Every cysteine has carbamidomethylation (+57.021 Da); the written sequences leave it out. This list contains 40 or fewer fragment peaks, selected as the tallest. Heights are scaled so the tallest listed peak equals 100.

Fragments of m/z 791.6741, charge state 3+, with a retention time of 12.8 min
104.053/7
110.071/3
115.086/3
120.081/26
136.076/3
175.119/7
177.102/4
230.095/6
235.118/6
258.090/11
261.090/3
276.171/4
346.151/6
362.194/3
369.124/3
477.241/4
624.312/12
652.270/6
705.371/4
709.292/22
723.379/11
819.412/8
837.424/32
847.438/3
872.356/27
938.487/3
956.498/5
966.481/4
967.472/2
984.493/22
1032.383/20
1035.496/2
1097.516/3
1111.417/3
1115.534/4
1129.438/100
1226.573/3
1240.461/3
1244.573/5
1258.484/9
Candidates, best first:
#1 HPEIFVNFMEPCYGSCTER	0.99
Theoretical neutral mass: 2372.0024 Da
Bond coverage: 13 of 18
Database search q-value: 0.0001
Order not shown by the fragments: H1-P2, E3-I4, S15-E18
Fragment ions: 175.119 is y1 +R, 652.270 is y5, 709.292 is y6 +G, 872.356 is y7 +Y, 1032.383 is y8 +C, 1129.438 is y9 +P, 1258.484 is y10 +E, 235.118 is b2 +HP, 477.241 is b4 +EI, 624.312 is b5 +F, 723.379 is b6 +V, 362.194 is b6++, 837.424 is b7 +N, 984.493 is b8 +F, 1115.534 is b9 +M, 1244.573 is b10 +E, 1111.417 is y9-H2O, 1240.461 is y10-H2O, 346.151 is b3-H2O, 705.371 is b6-H2O, 819.412 is b7-H2O, 966.481 is b8-H2O, 967.472 is b8-NH3, 1097.516 is b9-H2O, 1226.573 is b10-H2O, 956.498 is a8, 230.095 is int PC-CO, 258.090 is int PC, 261.090 is int ME, 104.053 is Imm-M, 110.071 is Imm-H, 120.081 is Imm-F, 136.076 is Imm-Y

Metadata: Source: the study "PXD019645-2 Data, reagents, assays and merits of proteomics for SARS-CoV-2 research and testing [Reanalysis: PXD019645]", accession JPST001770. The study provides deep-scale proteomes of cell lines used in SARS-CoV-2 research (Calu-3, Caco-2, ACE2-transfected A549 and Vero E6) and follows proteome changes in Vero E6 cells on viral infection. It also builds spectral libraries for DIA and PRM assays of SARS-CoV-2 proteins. Protease for the digest: trypsin. Data were collected on Orbitrap Fusion Lumos.